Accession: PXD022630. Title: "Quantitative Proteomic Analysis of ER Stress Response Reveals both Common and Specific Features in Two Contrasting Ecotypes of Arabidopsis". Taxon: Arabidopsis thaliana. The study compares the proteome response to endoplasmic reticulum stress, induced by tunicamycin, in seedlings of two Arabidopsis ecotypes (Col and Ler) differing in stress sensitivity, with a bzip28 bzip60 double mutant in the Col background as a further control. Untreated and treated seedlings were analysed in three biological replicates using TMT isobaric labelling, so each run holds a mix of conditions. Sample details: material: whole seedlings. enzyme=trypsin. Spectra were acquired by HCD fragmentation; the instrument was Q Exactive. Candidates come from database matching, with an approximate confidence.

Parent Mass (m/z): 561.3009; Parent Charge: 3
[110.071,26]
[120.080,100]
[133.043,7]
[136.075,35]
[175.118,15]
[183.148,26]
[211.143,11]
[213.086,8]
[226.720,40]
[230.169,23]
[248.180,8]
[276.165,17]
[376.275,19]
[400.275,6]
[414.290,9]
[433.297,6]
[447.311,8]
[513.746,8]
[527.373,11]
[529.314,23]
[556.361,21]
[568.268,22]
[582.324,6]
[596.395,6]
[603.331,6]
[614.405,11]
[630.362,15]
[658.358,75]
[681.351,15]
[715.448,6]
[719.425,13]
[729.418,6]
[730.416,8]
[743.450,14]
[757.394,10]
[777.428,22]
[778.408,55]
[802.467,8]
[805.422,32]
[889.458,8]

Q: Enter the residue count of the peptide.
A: 12 residues in total.

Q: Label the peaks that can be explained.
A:
m/z 120.08: imm(F)
m/z 136.08: imm(Y)
m/z 175.12: y1
m/z 183.15: internal PI-CO
m/z 211.14: internal PI
m/z 230.17: whole tag
m/z 276.17: y2
m/z 400.28: b2
m/z 529.31: b3
m/z 568.27: y4
m/z 630.36: a4
m/z 658.36: b4
m/z 681.35: y5
m/z 777.43: a5
m/z 778.41: y6
m/z 805.42: b5

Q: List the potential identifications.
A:
1. [+229.1629]-GLEEFVPIYETR [0.99]

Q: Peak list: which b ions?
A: b2, b3, b4 and b5.

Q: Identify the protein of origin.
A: (thale cress) hypothetical protein (AT9943_LOCUS11197, A0A7G2EN65), residues 148 to 159; it is shared, with other genes numbering 3.

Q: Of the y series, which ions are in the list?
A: y1, y2, y4, y5 and y6.

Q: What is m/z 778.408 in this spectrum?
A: Identity of m/z 778.408: y6 - the last 6 residues (PIYETR), charge 1+.